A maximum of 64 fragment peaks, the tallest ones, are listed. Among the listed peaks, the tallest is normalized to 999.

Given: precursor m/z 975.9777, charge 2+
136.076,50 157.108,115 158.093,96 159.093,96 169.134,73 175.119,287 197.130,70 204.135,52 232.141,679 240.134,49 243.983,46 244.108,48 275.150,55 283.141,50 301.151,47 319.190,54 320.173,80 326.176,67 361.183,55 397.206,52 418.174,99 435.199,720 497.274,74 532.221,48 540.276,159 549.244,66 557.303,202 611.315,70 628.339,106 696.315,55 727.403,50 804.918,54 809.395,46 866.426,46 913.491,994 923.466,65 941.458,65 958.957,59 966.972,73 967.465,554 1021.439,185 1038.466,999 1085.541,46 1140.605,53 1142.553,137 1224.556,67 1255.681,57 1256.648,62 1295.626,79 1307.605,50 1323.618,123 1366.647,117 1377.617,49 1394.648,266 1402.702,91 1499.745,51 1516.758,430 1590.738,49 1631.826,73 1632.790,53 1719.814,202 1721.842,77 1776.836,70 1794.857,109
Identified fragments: 175.119 = y(1), 232.141 = y(2), 361.183 = y(3), 557.303 = y(5), 628.339 = y(6), 727.403 = y(7), 913.491 = y(8), 1085.541 = y(10), 1142.553 = y(11), 1402.702 = y(13), 1516.758 = y(14), 1794.857 = y(16), 320.173 = b(2), 435.199 = b(3), 549.244 = b(4), 696.315 = b(5), 809.395 = b(6), 866.426 = b(7), 1038.466 = b(9), 1224.556 = b(10), 1323.618 = b(11), 1394.648 = b(12), 1719.814 = b(15), 1776.836 = b(16), 157.108 = y(1)-18, 158.093 = y(1)-17, 540.276 = y(5)-17, 611.315 = y(6)-17, 1499.745 = y(14)-17, 418.174 = b(3)-17, 532.221 = b(4)-17, 1021.439 = b(9)-17, 1377.617 = b(12)-17, 1295.626 = a(11), 1366.647 = a(12), 966.972 = prec-18^2+, 967.465 = prec-17^2+, 169.134 = internal PV-28, 197.130 = internal PV, 397.206 = internal APVE, 136.076 = imm. Y, 159.093 = imm. W
Interpretation: RYDNFIGGDWVAPVEGR (0.99)
Molecular formula: C88H127N25O26
Monoisotopic mass: 1949.9384 Da
Precursor mass error: +1.2 ppm
Explained intensity: 86%
Cleavages seen: 14 of 16
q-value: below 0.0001
Protein: Aldehyde dehydrogenase family protein (OGH68_24875, A0ABY6IBK7)
Neutral mass: 1949.941 Da

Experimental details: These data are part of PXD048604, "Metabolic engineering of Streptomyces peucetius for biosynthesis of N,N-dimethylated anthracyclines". In terms of species, the sample is from Streptomyces peucetius subsp. caesius. The protein sample was treated with trypsin for digestion. Peptides were fragmented with HCD and the spectra were recorded on Q Exactive HF.